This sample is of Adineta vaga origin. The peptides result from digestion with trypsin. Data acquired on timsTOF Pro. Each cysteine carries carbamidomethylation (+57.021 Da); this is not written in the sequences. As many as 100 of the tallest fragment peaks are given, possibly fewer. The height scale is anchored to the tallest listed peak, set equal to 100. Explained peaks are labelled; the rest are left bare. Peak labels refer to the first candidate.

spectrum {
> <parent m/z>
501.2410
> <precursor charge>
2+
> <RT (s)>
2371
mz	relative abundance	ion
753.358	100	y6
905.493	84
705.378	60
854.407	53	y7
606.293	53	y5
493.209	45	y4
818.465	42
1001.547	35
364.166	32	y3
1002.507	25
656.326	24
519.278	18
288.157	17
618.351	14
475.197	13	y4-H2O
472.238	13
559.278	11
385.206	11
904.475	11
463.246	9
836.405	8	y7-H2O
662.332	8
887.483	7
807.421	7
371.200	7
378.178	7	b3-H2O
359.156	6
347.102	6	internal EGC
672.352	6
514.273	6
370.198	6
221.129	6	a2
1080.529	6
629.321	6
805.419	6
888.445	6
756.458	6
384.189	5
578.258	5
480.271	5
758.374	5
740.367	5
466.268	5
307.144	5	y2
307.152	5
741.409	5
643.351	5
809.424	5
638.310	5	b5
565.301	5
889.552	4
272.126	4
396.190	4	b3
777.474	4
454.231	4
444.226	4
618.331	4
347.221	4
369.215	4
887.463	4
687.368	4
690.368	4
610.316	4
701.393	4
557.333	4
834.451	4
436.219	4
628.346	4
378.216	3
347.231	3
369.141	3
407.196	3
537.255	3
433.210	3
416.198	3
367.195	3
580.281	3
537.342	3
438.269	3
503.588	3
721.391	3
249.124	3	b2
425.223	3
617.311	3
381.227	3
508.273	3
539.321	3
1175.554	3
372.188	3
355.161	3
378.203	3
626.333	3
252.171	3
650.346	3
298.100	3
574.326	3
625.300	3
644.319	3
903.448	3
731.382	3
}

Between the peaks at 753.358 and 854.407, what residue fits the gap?
The gap amounts to 101.049; the matching residue is threonine (T) at residue mass 101.048.

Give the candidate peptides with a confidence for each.
FTFIEGCK (confidence 0.99)

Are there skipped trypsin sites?
Count: 0.

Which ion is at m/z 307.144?
The peak at m/z 307.144 is the ion y2, which here means the last 2 residues (CK), charge 1+.